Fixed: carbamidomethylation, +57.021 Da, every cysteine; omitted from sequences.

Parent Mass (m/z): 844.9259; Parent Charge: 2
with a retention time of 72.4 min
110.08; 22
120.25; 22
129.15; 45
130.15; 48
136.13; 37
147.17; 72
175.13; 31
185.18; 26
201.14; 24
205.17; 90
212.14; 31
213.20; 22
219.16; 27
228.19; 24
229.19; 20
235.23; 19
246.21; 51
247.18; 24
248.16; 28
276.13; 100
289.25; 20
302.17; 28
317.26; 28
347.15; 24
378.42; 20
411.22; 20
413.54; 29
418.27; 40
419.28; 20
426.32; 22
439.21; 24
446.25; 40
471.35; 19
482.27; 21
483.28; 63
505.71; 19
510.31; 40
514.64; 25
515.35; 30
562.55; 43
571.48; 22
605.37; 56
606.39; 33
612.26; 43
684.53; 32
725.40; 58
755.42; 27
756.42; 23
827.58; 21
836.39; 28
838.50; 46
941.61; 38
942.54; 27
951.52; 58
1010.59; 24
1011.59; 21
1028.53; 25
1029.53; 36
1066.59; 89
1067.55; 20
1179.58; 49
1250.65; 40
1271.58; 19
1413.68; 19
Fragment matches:
m/z 110.08: imm(H)
m/z 136.13: imm(Y)
m/z 175.13: y1
m/z 205.17: b2
m/z 248.16: a3
m/z 276.13: b3
m/z 289.25: y3
m/z 411.22: a4
m/z 426.32: y4
m/z 439.21: b4
m/z 482.27: a5
m/z 483.28: y5
m/z 510.31: b5
m/z 605.37: b6-H2O
m/z 612.26: y6
m/z 725.40: y7
m/z 838.50: y8
m/z 951.52: y9
m/z 1066.59: y10
m/z 1067.55: y10 13C
m/z 1179.58: y11
m/z 1250.65: y12
m/z 1413.68: y13
What it could be:
- M[Oxidation]GAYAIDLLLEGHGGR	very high
Modified residues: oxidation on M1; Calculated monoisotopic mass: 1687.8352 Da; Precursor error: +1.2 ppm; Bonds covered: 13 of 15; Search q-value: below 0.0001; Precursor neutral mass: 1687.837 Da; Order not fixed by the main ion series: M1-G2

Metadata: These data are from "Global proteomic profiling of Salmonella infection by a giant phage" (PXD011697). Species of origin: Salmonella phage SPN3US. Experimental condition: material: cells; medium: M9CA medium with glucose. The proteins had been digested by trypsin. Spectrometer: Orbitrap Fusion Lumos. The fragment scans are low resolution (about ±0.5 m/z).